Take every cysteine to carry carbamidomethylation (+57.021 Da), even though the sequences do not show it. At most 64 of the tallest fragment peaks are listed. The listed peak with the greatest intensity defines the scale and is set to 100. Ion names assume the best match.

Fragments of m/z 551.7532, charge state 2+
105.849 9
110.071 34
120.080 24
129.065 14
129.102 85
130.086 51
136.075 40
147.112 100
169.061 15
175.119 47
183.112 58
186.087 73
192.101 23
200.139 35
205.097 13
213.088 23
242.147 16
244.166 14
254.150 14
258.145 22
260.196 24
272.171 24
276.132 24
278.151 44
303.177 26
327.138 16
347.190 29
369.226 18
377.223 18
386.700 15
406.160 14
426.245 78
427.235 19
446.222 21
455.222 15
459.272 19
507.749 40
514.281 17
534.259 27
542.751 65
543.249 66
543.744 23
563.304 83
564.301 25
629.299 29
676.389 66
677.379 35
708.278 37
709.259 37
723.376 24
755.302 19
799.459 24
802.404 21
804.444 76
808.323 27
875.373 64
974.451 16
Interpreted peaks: 147.112 [y1 +K], 278.151 [y2 +M], 377.223 [y3 +V], 514.281 [y4 +H], 629.299 [y5 +D], 875.373 [y7 +DM], 974.451 [y8 +V], 129.102 [y1-H2O], 130.086 [y1-NH3], 708.278 [b6-H2O], 709.259 [b6-NH3], 808.323 [b7-NH3], 200.139 [a2], 542.751 [prec-H2O(2+)], 543.249 [prec-NH3(2+)], 110.071 [imm H]
Best candidate: QVDMDHVMK (secure, 99%)
Modified residues: none
Molecular formula: C45H75N13O15S2
Monoisotopic mass: 1101.4947 Da
Precursor error: -2.6 ppm
Matched intensity: 38%
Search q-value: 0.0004
Source protein: Phospholipase ABHD3 (ABHD3, Q8WU67)
Species: Homo sapiens

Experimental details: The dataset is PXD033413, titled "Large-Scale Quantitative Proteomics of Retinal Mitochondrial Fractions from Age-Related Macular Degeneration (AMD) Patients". The sample was taken from Homo sapiens. Experimental condition: material: retinal pigment epithelium, organelle-enriched fraction; clinical group: early AMD (Minnesota Grading System stage 2). Digestion enzyme: trypsin. Run on Orbitrap Fusion Lumos.